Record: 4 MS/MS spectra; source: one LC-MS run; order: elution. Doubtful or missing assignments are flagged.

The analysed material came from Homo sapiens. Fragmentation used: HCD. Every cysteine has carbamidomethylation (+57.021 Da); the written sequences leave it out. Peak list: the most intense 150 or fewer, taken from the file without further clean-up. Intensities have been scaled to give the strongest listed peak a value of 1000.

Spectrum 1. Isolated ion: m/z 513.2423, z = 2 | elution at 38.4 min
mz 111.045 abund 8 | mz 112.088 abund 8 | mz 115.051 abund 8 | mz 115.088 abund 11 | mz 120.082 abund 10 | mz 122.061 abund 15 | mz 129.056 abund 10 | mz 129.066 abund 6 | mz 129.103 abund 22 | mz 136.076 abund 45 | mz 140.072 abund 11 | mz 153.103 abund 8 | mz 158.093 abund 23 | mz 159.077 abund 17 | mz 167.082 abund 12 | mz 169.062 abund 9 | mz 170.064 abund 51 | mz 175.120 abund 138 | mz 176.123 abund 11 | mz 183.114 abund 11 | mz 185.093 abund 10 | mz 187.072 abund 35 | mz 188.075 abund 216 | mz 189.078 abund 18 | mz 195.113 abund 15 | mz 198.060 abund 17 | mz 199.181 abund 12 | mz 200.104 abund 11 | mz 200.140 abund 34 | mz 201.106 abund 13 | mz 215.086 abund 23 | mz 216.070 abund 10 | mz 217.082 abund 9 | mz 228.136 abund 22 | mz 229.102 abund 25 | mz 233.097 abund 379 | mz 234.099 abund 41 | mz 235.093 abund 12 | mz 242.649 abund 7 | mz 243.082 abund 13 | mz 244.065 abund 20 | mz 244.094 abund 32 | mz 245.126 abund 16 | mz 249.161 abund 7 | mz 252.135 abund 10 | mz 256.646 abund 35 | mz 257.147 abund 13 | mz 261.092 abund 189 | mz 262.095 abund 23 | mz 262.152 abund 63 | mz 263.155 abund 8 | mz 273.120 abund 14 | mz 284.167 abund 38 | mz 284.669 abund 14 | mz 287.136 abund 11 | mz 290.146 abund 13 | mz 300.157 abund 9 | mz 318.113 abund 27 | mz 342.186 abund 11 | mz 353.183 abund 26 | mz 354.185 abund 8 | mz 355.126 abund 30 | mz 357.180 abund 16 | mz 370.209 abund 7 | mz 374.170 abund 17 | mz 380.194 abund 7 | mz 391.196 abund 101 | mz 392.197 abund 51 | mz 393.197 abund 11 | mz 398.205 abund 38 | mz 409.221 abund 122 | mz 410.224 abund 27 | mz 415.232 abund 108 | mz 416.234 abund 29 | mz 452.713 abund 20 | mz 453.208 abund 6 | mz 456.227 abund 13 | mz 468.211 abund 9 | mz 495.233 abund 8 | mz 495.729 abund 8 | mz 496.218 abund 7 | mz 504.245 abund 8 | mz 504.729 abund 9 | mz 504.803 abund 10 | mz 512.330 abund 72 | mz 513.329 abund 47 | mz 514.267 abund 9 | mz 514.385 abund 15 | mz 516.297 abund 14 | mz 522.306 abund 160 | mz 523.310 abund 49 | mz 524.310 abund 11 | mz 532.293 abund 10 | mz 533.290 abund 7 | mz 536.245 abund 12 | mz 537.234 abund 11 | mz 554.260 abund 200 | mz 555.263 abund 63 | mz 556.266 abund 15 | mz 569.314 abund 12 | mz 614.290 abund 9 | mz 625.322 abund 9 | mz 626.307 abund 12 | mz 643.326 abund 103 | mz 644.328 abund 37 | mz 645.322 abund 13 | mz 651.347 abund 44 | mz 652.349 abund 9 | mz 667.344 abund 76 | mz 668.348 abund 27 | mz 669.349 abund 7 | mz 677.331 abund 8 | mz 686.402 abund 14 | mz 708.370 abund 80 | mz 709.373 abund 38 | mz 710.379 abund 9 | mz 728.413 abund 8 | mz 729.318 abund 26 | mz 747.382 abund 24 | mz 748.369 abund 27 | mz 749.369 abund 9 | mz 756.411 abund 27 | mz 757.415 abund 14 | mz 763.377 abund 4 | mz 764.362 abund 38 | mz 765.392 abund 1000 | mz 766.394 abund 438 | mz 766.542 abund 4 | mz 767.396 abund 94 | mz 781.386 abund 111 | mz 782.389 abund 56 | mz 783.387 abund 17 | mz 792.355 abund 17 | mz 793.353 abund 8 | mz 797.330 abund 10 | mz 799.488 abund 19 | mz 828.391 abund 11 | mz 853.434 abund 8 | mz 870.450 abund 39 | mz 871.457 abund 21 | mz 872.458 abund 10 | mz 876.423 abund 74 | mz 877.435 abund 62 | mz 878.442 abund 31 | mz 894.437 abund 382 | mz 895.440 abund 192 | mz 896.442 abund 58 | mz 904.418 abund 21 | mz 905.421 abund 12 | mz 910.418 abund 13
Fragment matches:
m/z 112.088: imm R-NH3
m/z 115.051: internal GG
m/z 120.082: imm F
m/z 158.093: y(1)-NH3
m/z 159.077: internal EG-CO
m/z 169.062: internal EG-H2O
m/z 175.120: y(1)
m/z 176.123: y(1) isotope
m/z 187.072: internal EG
m/z 233.097: a(2)
m/z 234.099: a(2) isotope
m/z 243.082: b(2)-H2O
m/z 244.094: internal EGG
m/z 245.126: y(2)-NH3
m/z 261.092: b(2)
m/z 262.095: b(2) isotope
m/z 262.152: y(2)
m/z 263.155: y(2) isotope
m/z 300.157: internal GEL
m/z 318.113: b(3)
m/z 357.180: internal GGEL
m/z 409.221: y(3)
m/z 410.224: y(3) isotope
m/z 504.729: parent-NH3^2+
m/z 522.306: y(4)
m/z 523.310: y(4) isotope
m/z 524.310: y(4) 2nd isotope
m/z 651.347: y(5)
m/z 652.349: y(5) isotope
m/z 708.370: y(6)
m/z 709.373: y(6) isotope
m/z 710.379: y(6) 2nd isotope
m/z 747.382: y(7)-H2O
m/z 748.369: y(7)-NH3
m/z 749.369: y(7)-NH3 isotope
m/z 765.392: y(7)
m/z 766.394: y(7) isotope
m/z 767.396: y(7) 2nd isotope
m/z 876.423: y(8)-H2O
m/z 894.437: y(8)
m/z 895.440: y(8) isotope
m/z 896.442: y(8) 2nd isotope
Best candidate: MEGGELFSR 99%

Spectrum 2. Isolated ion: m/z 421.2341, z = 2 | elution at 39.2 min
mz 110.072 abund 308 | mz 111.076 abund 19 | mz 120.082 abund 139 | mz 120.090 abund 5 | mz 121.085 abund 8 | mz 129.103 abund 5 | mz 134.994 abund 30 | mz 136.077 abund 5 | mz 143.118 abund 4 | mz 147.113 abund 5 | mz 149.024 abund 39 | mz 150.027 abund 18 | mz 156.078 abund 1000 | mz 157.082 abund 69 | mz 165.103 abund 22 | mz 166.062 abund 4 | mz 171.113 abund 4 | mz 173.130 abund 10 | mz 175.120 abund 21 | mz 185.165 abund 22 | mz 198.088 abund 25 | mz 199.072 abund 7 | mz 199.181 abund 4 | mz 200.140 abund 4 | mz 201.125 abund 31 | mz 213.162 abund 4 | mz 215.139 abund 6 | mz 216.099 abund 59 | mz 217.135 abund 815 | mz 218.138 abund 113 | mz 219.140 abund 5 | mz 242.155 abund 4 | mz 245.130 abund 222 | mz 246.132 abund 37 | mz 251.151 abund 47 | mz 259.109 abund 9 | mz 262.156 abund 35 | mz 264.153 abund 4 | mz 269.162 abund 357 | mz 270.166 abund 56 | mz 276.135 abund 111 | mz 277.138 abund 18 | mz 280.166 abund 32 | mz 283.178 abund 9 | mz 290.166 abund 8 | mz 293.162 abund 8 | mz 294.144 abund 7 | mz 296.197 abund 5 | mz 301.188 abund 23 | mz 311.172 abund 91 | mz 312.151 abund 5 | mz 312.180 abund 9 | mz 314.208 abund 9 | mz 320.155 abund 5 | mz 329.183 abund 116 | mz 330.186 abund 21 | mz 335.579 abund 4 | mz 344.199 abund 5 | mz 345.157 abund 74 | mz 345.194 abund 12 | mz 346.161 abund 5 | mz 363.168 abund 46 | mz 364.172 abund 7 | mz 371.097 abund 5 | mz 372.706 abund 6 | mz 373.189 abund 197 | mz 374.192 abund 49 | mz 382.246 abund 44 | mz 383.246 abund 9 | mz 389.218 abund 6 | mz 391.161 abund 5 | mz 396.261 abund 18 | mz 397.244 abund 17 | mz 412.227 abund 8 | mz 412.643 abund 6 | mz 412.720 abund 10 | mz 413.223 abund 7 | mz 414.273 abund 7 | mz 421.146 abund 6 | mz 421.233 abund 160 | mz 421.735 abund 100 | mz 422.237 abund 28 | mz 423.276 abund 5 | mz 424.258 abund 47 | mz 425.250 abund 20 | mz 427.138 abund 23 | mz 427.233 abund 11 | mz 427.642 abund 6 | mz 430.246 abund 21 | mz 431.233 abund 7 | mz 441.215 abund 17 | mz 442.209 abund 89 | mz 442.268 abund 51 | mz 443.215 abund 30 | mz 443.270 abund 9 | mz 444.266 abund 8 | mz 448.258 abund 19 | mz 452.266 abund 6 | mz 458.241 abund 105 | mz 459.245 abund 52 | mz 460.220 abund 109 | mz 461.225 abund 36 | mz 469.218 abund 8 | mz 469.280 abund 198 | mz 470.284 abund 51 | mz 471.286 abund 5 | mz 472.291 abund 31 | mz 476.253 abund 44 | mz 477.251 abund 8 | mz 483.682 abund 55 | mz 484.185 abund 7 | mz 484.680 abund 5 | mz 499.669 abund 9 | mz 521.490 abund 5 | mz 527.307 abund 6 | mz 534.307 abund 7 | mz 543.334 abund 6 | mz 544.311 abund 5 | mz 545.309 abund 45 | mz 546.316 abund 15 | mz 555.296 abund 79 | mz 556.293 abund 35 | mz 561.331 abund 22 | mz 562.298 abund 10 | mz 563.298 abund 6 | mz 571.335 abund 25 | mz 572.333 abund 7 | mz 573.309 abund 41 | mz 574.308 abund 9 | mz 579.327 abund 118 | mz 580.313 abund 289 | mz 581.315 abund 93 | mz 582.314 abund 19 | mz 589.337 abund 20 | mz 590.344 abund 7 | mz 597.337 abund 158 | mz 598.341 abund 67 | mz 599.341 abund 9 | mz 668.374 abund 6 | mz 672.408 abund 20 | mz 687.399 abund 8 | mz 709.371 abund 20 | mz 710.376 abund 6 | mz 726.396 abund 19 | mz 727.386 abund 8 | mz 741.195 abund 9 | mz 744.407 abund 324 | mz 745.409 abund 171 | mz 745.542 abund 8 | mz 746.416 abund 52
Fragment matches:
m/z 110.072: imm H
m/z 111.076: imm H isotope
m/z 120.082: imm F
m/z 121.085: imm F isotope
m/z 156.078: y(1)
m/z 157.082: y(1) isotope
m/z 173.130: internal SI-CO
m/z 198.088: internal QS-H2O
m/z 201.125: internal SI
m/z 216.099: internal QS
m/z 217.135: a(2)
m/z 218.138: a(2) isotope
m/z 219.140: a(2) 2nd isotope
m/z 245.130: b(2)
m/z 246.132: b(2) isotope
m/z 251.151: y(2)-H2O
m/z 269.162: y(2)
m/z 270.166: y(2) isotope
m/z 276.135: internal FQ
m/z 277.138: internal FQ isotope
m/z 290.166: y(5)-H2O^2+
m/z 296.197: internal SII-H2O
m/z 311.172: internal QSI-H2O
m/z 314.208: internal SII
m/z 329.183: internal QSI
m/z 330.186: internal QSI isotope
m/z 345.157: internal FQS-H2O
m/z 345.194: a(3)
m/z 346.161: internal FQS-H2O isotope
m/z 363.168: internal FQS
m/z 364.172: internal FQS isotope
m/z 372.706: y(6)^2+
m/z 373.189: b(3)
m/z 374.192: b(3) isotope
m/z 382.246: y(3)
m/z 383.246: y(3) isotope
m/z 412.227: parent-H2O^2+
m/z 412.720: parent-NH3^2+
m/z 413.223: parent-NH3^2+ isotope
m/z 421.233: parent^2+
m/z 421.735: parent^2+ isotope
m/z 422.237: parent^2+ 2nd isotope
m/z 442.209: b(4)-H2O
m/z 442.268: internal QSII
m/z 443.215: b(4)-H2O isotope
m/z 443.270: internal QSII isotope
m/z 460.220: b(4)
m/z 461.225: b(4) isotope
m/z 469.280: y(4)
m/z 470.284: y(4) isotope
m/z 471.286: y(4) 2nd isotope
m/z 476.253: internal FQSI
m/z 545.309: a(5)
m/z 546.316: a(5) isotope
m/z 555.296: b(5)-H2O
m/z 573.309: b(5)
m/z 574.308: b(5) isotope
m/z 579.327: y(5)-H2O
m/z 580.313: y(5)-NH3
m/z 581.315: y(5)-NH3 isotope
m/z 582.314: y(5)-NH3 2nd isotope
m/z 597.337: y(5)
m/z 598.341: y(5) isotope
m/z 599.341: y(5) 2nd isotope
m/z 668.374: b(6)-H2O
m/z 726.396: y(6)-H2O
m/z 727.386: y(6)-NH3
m/z 744.407: y(6)
m/z 745.409: y(6) isotope
m/z 746.416: y(6) 2nd isotope
Best candidate: PFQSIIH 70% / PFQSLIH 25%
The I/L forms fit the peaks equally well.

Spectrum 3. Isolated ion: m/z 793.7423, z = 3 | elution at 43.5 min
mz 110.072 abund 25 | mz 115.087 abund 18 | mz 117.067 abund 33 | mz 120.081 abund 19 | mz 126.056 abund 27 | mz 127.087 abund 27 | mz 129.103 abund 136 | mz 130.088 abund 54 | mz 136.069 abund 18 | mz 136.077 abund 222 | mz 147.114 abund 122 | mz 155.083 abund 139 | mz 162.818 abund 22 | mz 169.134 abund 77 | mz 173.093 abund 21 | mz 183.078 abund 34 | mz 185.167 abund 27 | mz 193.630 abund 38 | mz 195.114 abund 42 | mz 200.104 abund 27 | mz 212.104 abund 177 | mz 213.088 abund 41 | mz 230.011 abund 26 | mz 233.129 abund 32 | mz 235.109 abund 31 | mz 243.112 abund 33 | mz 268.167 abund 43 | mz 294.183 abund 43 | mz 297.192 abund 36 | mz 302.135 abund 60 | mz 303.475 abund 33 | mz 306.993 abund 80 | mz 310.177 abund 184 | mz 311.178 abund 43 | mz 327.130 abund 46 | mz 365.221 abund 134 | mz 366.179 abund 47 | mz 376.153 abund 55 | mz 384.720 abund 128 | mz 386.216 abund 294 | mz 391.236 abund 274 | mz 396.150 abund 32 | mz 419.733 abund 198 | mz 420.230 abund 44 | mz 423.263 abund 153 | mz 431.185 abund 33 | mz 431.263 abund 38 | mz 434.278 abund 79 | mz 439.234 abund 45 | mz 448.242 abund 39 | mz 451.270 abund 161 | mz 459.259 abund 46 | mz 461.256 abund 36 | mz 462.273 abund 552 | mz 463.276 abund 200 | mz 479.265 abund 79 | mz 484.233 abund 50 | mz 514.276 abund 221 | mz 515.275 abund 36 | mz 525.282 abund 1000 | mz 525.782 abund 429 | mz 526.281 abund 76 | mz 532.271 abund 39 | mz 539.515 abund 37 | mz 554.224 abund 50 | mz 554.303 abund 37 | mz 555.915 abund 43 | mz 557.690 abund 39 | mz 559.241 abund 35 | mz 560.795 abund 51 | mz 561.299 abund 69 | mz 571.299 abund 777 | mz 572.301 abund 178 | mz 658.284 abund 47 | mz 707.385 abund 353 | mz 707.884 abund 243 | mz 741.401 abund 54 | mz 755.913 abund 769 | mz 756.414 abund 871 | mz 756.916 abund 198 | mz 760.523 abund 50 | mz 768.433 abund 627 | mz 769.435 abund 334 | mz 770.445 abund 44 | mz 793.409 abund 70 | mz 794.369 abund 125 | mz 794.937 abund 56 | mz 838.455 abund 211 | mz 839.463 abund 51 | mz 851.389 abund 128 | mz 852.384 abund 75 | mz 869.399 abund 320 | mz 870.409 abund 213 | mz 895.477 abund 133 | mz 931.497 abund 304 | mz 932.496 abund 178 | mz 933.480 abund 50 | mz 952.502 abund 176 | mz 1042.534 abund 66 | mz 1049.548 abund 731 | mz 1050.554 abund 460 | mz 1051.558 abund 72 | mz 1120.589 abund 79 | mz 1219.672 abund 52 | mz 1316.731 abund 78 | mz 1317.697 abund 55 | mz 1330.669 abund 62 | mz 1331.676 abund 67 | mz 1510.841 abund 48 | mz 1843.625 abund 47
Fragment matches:
m/z 155.083: b(2)-H2O
m/z 173.093: b(2)
m/z 195.114: internal PP
m/z 212.104: internal GGP
m/z 268.167: internal PVA
m/z 294.183: internal PVP
m/z 302.135: b(3)
m/z 365.221: internal PPVA
m/z 366.179: internal PGGPG
m/z 386.216: y(4)
m/z 391.236: internal PVPP
m/z 419.733: y(10)^2+
m/z 431.185: b(4)
m/z 448.242: y(11)^2+
m/z 462.273: internal PPPVA
m/z 463.276: internal PPPVA isotope
m/z 479.265: internal PVAPGG
m/z 514.276: y(6)
m/z 515.275: y(6) isotope
m/z 525.282: y(13)^2+
m/z 525.782: y(13)^2+ isotope
m/z 526.281: y(13)^2+ 2nd isotope
m/z 559.241: b(5)
m/z 560.795: y(14)^2+
m/z 561.299: y(14)^2+ isotope
m/z 571.299: y(7)
m/z 572.301: y(7) isotope
m/z 707.385: y(17)^2+
m/z 707.884: y(17)^2+ isotope
m/z 741.401: y(9)
m/z 755.913: y(18)^2+
m/z 756.414: y(18)^2+ isotope
m/z 756.916: y(18)^2+ 2nd isotope
m/z 838.455: y(10)
m/z 839.463: y(10) isotope
m/z 851.389: b(9)-H2O
m/z 869.399: b(9)
m/z 870.409: b(9) isotope
m/z 895.477: y(11)
m/z 952.502: y(12)
m/z 1049.548: y(13)
m/z 1050.554: y(13) isotope
m/z 1051.558: y(13) 2nd isotope
m/z 1120.589: y(14)
m/z 1219.672: y(15)
m/z 1316.731: y(16)
m/z 1330.669: b(14)
m/z 1331.676: b(14) isotope
m/z 1510.841: y(18)
Best candidate: TAEEQGGPVPPPVAPGGPGLGGAPGGR 99%

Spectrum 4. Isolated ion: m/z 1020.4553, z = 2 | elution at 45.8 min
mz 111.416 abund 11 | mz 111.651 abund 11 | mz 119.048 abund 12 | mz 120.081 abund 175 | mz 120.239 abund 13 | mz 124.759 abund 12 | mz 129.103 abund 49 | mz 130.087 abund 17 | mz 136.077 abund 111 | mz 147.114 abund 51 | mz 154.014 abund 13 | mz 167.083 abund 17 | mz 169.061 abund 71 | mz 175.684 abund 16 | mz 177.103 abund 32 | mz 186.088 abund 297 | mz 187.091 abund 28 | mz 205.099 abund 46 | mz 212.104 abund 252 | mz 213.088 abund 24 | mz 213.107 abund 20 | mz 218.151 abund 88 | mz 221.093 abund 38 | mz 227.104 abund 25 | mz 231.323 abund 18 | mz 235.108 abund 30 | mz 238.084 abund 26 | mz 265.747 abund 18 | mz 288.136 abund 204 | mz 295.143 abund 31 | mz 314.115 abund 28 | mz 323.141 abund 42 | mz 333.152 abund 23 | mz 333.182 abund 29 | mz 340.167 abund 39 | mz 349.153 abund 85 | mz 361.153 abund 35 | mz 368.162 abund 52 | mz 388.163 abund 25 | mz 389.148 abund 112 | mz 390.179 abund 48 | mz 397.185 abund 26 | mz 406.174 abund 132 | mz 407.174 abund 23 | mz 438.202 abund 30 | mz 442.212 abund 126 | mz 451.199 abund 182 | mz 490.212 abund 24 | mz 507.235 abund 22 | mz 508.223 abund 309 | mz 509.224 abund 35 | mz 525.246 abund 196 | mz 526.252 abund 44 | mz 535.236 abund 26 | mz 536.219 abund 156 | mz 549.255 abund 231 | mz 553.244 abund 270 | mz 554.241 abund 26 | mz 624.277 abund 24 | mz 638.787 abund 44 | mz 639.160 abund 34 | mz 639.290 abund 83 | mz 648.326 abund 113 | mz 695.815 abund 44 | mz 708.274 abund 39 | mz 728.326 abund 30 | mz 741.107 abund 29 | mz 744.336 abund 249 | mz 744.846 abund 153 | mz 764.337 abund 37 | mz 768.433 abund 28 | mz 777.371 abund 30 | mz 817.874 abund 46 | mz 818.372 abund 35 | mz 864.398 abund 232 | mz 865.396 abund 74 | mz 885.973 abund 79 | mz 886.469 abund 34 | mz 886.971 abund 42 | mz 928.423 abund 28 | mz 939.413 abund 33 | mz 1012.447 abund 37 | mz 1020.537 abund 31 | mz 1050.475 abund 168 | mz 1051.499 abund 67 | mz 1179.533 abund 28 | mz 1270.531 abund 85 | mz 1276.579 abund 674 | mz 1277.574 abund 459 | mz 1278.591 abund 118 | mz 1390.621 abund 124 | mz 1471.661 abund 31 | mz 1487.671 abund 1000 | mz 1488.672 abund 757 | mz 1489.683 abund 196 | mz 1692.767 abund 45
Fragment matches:
m/z 120.081: imm F
m/z 129.103: y(1)-H2O
m/z 130.087: y(1)-NH3
m/z 136.077: imm Y
m/z 147.114: y(1)
m/z 169.061: b(2)-NH3
m/z 177.103: internal GF-CO
m/z 186.088: b(2)
m/z 187.091: b(2) isotope
m/z 205.099: internal GF
m/z 212.104: internal PN
m/z 213.107: internal PN isotope
m/z 218.151: y(2)
m/z 221.093: internal YG
m/z 227.104: internal PE
m/z 333.182: y(3)
m/z 349.153: b(3)
m/z 368.162: internal YGF
m/z 388.163: b(4)-H2O
m/z 389.148: b(4)-NH3
m/z 406.174: b(4)
m/z 407.174: b(4) isotope
m/z 438.202: internal PNPE
m/z 525.246: a(5)
m/z 526.252: a(5) isotope
m/z 535.236: b(5)-H2O
m/z 536.219: b(5)-NH3
m/z 549.255: y(5)
m/z 553.244: b(5)
m/z 624.277: internal PNPEW
m/z 638.787: y(11)^2+
m/z 648.326: y(6)
m/z 695.815: y(12)^2+
m/z 728.326: internal PEWSEV
m/z 744.336: y(13)^2+
m/z 764.337: b(7)
m/z 777.371: y(7)
m/z 817.874: y(14)^2+
m/z 818.372: y(14)^2+ isotope
m/z 864.398: y(8)
m/z 865.396: y(8) isotope
m/z 1050.475: y(9)
m/z 1179.533: y(10)
m/z 1276.579: y(11)
m/z 1277.574: y(11) isotope
m/z 1390.621: y(12)
m/z 1487.671: y(13)
m/z 1488.672: y(13) isotope
m/z 1489.683: y(13) 2nd isotope
Best candidate: GQYGFPNPEWSEVSEDAK 99%